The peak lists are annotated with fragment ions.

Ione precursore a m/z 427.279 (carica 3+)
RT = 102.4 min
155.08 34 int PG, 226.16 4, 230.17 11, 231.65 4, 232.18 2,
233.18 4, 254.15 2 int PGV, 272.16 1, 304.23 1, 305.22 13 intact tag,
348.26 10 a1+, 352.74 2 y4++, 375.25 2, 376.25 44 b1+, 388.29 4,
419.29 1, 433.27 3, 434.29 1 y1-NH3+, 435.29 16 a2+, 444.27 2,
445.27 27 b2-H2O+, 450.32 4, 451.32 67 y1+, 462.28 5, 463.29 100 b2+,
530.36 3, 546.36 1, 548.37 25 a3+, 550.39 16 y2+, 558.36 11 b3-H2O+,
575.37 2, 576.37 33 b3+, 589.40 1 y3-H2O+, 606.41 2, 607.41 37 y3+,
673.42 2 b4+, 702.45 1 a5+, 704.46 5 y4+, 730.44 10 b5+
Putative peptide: (+304.21)-ASLPGVK(+304.21)
Estimated probability: 99%
Other candidates: none
Modified residues: a TMTpro tag on the N-terminus and a TMTpro tag on K7; Formula: C46[13C]14H104N10[15N]4O15; Monoisotopic mass: 1278.8157 Da; Intensity explained: 89%; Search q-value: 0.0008; Taxon: Mus musculus; Precursor neutral mass: 1278.815 Da

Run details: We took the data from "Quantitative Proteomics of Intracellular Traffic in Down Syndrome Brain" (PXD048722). Species: Mus musculus. Recorded for this sample: strain: Ts65Dn x B6C3F1 offspring; material: cerebral cortex synaptic fraction; extract: Triton-insoluble synaptic fraction. The peptides come from proteins digested with trypsin. The instrument used was Orbitrap Fusion.